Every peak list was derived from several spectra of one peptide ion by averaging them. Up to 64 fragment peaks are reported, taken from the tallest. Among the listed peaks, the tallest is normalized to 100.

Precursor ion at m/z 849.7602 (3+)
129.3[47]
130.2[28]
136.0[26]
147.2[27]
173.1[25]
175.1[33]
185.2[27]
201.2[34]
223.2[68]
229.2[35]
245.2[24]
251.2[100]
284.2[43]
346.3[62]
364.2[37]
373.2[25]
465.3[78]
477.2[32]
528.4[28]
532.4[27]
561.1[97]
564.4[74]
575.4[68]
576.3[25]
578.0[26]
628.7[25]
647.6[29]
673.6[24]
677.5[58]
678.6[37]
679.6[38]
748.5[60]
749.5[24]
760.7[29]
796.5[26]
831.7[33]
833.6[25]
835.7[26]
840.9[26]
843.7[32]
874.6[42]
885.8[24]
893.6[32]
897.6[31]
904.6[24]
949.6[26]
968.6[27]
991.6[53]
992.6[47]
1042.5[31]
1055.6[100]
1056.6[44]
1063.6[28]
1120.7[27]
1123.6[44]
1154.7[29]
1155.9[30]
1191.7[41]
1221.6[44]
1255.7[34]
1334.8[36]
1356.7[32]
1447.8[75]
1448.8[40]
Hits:
1) DIVHVIASGGNGATTVSATM(+15.99)FFAHK (confidence 99%)
Mods: oxidation on M20; Theoretical neutral mass: 2546.2588 Da; Share of listed intensity explained: 47%; Cleavages seen: 18 of 24; Order not fixed by the main ion series: D1-I2, V3-H4, M20-A23
Marked peaks: y1 147.2, a2 201.2, b2 229.2, y2 284.2, b4 465.3, y9++ 528.4, b11++ 532.4, b12++ 561.1, b5 564.4, y10++ 578.0, y11++ 628.7, b6 677.5, b7 748.5, b7 iso1 749.5, y6 796.5, b8 835.7, b9-H2O 874.6, y7 897.6, b10 949.6, y8 968.6, y21++ 1042.5, y9 1055.6, y9 iso1 1056.6, b11 1063.6, b12 1120.7, y10 1154.7, b13 1191.7, y11 1255.7, y12 1356.7

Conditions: Species: Zea mays. Fragmented by HCD. Expect fragment mass errors of up to 0.5 m/z.